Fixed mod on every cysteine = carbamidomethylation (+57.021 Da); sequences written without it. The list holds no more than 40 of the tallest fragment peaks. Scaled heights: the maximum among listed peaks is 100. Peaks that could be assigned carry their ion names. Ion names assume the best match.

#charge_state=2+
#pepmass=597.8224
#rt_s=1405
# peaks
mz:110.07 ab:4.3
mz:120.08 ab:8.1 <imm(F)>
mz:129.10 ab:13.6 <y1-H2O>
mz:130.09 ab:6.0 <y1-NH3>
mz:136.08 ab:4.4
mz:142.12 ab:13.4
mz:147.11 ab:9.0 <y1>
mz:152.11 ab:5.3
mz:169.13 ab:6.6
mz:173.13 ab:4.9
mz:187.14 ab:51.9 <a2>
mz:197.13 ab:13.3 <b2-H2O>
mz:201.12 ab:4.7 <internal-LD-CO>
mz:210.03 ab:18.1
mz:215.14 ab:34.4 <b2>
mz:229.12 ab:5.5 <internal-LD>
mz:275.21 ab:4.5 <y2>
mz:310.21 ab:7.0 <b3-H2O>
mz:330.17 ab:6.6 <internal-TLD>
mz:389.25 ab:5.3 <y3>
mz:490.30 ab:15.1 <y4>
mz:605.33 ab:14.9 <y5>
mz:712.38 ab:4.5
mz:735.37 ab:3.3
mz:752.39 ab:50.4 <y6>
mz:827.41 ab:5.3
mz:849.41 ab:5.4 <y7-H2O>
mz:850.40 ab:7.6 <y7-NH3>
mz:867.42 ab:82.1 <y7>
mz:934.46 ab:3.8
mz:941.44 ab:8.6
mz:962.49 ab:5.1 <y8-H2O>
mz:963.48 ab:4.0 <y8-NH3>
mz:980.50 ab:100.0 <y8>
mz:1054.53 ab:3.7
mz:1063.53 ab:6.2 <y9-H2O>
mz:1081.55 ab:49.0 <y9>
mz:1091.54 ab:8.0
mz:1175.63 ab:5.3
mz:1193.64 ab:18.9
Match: LTLDFDTNKK
Est. probability: 0.99
Chemical formula: C53H87N13O18
Precursor mass error: +0.9 ppm
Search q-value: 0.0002
Protein: Ribosomal protein S17, putative (ACA1_181970, L8HA34)
Taxon: Acanthamoeba castellanii
Precursor neutral mass: 1193.630 Da

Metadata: This sample is of Acanthamoeba castellanii str. Neff origin. Peptides were produced with trypsin as the protease.